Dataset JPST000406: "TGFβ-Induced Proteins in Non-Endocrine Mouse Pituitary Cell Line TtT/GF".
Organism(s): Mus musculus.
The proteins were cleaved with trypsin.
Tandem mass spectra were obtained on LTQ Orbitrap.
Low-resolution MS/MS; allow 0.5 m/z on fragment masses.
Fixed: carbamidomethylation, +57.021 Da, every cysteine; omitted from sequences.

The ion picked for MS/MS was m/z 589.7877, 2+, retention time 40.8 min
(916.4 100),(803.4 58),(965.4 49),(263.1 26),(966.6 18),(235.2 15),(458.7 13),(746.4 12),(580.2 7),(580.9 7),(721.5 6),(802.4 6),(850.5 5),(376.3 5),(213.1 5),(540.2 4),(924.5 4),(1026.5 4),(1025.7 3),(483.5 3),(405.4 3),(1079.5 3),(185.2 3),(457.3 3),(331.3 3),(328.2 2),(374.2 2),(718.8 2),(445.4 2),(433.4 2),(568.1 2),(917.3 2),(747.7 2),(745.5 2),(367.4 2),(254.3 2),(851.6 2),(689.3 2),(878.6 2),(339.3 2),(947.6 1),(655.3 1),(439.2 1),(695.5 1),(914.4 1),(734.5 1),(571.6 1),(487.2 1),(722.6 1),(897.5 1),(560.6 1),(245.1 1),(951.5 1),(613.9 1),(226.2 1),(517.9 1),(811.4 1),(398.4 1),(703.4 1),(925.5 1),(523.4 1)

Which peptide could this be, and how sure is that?
VYIGGEDYEK[Label:13C(6)] (confidence 99%)

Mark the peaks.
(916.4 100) y_8,(803.4 58) y_7,(965.4 49) unassigned,(263.1 26) b_2,(966.6 18) unassigned,(235.2 15) a_2,(458.7 13) y_8++,(746.4 12) y_6,(580.2 7) unassigned,(580.9 7) p-H2O++,(721.5 6) unassigned,(802.4 6) unassigned,(850.5 5) unassigned,(376.3 5) b_3,(213.1 5) unassigned,(540.2 4) y_9++,(924.5 4) unassigned,(1026.5 4) b_9,(1025.7 3) unassigned,(483.5 3) unassigned,(405.4 3) a_4,(1079.5 3) y_9,(185.2 3) unassigned,(457.3 3) unassigned,(331.3 3) unassigned,(328.2 2) unassigned,(374.2 2) unassigned,(718.8 2) unassigned,(445.4 2) y_3,(433.4 2) b_4,(568.1 2) unassigned,(917.3 2) y_8 13C,(747.7 2) unassigned,(745.5 2) unassigned,(367.4 2) unassigned,(254.3 2) unassigned,(851.6 2) unassigned,(689.3 2) unassigned,(878.6 2) unassigned,(339.3 2) unassigned,(947.6 1) unassigned,(655.3 1) unassigned,(439.2 1) unassigned,(695.5 1) unassigned,(914.4 1) unassigned,(734.5 1) unassigned,(571.6 1) unassigned,(487.2 1) unassigned,(722.6 1) unassigned,(897.5 1) unassigned,(560.6 1) unassigned,(245.1 1) unassigned,(951.5 1) unassigned,(613.9 1) unassigned,(226.2 1) unassigned,(517.9 1) unassigned,(811.4 1) unassigned,(398.4 1) unassigned,(703.4 1) unassigned,(925.5 1) unassigned,(523.4 1) unassigned

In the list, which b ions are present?
b2, b3, b4 and b9.

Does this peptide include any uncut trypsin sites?
None were missed.